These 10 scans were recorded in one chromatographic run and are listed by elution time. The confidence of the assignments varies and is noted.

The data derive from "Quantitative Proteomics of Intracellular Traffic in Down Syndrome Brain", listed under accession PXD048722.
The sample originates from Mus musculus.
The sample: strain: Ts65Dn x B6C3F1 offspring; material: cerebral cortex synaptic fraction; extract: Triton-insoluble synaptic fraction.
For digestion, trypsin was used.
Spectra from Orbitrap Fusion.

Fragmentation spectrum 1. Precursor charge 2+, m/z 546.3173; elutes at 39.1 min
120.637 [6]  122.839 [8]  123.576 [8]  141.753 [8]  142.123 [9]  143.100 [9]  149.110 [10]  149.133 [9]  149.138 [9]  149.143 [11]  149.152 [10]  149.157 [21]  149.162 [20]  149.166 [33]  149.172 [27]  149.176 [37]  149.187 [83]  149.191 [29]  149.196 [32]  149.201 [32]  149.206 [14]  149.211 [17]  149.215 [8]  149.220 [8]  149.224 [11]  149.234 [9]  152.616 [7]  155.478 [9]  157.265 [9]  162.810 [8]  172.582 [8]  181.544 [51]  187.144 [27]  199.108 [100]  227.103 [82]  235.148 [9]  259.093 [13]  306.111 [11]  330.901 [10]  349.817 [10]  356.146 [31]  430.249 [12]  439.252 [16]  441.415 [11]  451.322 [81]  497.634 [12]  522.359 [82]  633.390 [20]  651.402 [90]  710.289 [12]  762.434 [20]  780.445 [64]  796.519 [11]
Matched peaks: nothing assigned
Peptide call: not identified
Precursor neutral mass: 1090.620 Da

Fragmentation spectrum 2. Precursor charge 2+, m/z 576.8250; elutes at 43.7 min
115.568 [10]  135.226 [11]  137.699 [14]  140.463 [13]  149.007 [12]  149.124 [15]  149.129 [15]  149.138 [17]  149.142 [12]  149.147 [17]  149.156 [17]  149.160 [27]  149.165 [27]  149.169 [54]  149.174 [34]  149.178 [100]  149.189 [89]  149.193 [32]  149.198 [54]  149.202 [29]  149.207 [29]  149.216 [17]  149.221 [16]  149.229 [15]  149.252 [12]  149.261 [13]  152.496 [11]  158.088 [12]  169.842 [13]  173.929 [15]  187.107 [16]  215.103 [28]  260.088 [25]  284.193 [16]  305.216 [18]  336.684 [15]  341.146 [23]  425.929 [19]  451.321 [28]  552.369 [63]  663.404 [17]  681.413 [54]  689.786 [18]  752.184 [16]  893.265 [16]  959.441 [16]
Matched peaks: nothing assigned
Peptide call: unknown
Precursor neutral mass: 1151.635 Da

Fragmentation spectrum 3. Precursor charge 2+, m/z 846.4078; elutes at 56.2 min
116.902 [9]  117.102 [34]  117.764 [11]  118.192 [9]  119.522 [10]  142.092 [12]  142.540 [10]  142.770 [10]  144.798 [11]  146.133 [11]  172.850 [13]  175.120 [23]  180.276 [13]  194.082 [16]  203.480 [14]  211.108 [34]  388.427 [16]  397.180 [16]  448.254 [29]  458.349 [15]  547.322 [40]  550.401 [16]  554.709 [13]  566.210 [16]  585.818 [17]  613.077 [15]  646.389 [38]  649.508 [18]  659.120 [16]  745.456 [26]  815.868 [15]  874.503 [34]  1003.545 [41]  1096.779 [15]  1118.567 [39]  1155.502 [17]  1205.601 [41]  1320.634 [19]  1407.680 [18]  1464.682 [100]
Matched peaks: nothing assigned
Peptide call: none found
Precursor neutral mass: 1690.801 Da

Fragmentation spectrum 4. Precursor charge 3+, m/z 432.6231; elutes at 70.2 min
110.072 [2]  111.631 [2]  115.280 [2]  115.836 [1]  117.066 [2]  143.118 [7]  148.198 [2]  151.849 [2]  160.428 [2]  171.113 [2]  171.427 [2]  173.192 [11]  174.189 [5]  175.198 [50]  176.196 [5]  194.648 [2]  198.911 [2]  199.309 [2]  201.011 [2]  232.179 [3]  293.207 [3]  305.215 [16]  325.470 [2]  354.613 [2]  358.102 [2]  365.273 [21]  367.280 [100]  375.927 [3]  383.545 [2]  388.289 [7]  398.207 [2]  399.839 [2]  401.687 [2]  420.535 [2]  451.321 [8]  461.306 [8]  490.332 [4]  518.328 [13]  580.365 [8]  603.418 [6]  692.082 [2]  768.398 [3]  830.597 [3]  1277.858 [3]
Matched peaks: nothing assigned
Peptide call: no peptide assigned
Precursor neutral mass: 1294.847 Da

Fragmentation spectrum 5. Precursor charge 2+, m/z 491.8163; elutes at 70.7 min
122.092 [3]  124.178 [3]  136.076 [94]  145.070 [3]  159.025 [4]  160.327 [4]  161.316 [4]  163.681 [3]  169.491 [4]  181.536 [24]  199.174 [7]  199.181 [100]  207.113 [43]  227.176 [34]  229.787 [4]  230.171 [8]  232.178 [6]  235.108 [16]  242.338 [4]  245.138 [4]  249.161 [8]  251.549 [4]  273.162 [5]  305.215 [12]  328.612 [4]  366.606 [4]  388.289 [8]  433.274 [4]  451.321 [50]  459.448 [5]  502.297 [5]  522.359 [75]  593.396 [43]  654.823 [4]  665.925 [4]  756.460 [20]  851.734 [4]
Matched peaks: nothing assigned
Peptide call: no confident match
Precursor neutral mass: 981.618 Da

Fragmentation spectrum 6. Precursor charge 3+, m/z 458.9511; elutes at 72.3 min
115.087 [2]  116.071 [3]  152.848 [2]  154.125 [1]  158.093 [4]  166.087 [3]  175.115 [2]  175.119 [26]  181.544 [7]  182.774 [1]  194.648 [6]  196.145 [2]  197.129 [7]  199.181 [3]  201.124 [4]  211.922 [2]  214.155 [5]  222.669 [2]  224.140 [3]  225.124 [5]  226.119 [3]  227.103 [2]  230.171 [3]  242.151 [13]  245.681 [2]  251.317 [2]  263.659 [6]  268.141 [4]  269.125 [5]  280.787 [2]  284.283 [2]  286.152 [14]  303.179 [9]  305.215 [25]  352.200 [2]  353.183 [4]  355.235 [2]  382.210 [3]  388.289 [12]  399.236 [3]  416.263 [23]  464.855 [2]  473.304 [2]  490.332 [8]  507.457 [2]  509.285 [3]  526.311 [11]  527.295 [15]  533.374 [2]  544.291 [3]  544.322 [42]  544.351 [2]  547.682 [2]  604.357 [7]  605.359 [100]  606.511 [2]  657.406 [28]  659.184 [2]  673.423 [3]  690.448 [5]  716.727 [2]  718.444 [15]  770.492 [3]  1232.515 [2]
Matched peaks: {"175.119": "y1 +R", "416.263": "y3 +QL", "544.322": "y4 +Q", "657.406": "y5 +L", "770.492": "y6 +L", "605.359": "b3 +(+304.21)-ATQ", "718.444": "b4 +L", "158.093": "y1-NH3", "399.236": "y3-NH3", "526.311": "y4-H2O", "527.295": "y4-NH3", "690.448": "a4", "214.155": "internal QL-CO", "242.151": "internal QL", "355.235": "internal QLL", "305.215": "tag ion"}
Peptide call: (+304.21)-ATQLLQQLR (confidence 0.55)
Precursor neutral mass: 1373.831 Da

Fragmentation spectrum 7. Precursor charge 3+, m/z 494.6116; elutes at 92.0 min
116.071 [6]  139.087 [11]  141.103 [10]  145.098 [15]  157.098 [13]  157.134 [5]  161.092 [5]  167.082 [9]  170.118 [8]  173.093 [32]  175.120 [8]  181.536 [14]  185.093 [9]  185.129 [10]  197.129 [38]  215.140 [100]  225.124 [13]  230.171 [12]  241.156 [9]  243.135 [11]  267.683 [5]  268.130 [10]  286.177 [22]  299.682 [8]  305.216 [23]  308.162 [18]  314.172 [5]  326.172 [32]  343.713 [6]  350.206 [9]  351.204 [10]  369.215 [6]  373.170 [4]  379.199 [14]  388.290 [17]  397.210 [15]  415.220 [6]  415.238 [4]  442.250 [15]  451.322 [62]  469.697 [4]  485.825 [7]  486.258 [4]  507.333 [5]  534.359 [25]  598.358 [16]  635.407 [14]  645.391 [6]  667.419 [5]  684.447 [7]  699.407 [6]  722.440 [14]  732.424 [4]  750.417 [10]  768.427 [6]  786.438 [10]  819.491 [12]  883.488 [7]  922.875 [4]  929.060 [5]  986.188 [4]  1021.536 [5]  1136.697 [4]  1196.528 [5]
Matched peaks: nothing assigned
Peptide call: unidentified
Precursor neutral mass: 1480.813 Da

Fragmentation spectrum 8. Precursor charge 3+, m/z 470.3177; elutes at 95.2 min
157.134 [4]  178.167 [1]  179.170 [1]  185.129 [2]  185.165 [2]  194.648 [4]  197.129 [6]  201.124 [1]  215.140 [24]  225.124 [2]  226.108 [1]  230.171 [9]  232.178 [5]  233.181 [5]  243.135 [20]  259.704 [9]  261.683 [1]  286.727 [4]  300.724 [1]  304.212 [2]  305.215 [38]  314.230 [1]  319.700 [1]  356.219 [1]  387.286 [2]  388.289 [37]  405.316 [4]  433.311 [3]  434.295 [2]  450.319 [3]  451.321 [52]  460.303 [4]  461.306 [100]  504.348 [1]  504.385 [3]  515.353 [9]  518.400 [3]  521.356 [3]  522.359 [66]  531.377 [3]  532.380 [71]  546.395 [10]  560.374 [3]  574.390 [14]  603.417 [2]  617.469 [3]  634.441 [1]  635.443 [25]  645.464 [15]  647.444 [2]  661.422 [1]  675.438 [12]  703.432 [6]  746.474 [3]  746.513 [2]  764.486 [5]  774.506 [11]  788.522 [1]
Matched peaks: {"451.321": "y1 +K(+304.21)", "522.359": "y2 +A", "261.683": "y2++", "635.443": "y3 +L", "574.390": "b3 +(+304.21)-VLG", "661.422": "b4 +S", "774.506": "b5 +L", "433.311": "y1-H2O", "434.295": "y1-NH3", "504.348": "y2-H2O", "546.395": "a3", "746.513": "a5", "305.215": "tag ion"}
Peptide call: (+304.21)-VLGSLLAK(+304.21) (confidence 0.70)
Precursor neutral mass: 1407.931 Da

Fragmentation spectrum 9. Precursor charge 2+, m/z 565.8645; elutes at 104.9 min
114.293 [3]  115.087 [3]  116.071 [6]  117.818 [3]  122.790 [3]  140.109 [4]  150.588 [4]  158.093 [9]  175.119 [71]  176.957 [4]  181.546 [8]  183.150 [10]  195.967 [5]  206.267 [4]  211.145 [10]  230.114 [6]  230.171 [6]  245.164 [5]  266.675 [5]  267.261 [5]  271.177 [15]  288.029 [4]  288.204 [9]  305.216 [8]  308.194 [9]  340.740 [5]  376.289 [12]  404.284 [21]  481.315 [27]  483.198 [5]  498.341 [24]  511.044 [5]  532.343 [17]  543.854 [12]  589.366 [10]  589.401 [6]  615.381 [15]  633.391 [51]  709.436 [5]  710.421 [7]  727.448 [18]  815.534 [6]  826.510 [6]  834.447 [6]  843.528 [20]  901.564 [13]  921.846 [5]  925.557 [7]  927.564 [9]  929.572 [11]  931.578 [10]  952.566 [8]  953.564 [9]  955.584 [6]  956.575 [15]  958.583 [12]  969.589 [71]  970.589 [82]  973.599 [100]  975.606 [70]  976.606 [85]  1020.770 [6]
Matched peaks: {"175.119": "y1 +R", "288.204": "y2 +L", "498.341": "y4 +PL", "727.448": "y6 +QT", "404.284": "b1 +(+304.21)-V", "532.343": "b2 +Q", "633.391": "b3 +T", "843.528": "b5 +PL", "158.093": "y1-NH3", "271.177": "y2-NH3", "481.315": "y4-NH3", "709.436": "y6-H2O", "710.421": "y6-NH3", "615.381": "b3-H2O", "826.510": "b5-NH3", "376.289": "a1", "815.534": "a5", "305.216": "tag ion"}
Peptide call: (+304.21)-VQTPLLR (confidence 0.65)
Precursor neutral mass: 1129.714 Da

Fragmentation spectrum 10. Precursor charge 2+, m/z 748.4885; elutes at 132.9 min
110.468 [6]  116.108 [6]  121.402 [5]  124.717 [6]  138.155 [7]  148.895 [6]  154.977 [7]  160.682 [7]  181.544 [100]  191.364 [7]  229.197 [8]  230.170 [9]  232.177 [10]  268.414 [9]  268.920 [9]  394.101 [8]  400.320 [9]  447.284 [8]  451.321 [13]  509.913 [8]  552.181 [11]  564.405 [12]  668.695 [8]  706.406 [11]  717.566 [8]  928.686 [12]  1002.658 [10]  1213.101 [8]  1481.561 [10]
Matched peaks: {"451.321": "y1 +K(+304.21)", "564.405": "y2 +L", "706.406": "b4"}
Peptide call: (+42.01)-SGK(+304.21)SLLLK(+304.21) (confidence 0.80)
Precursor neutral mass: 1494.962 Da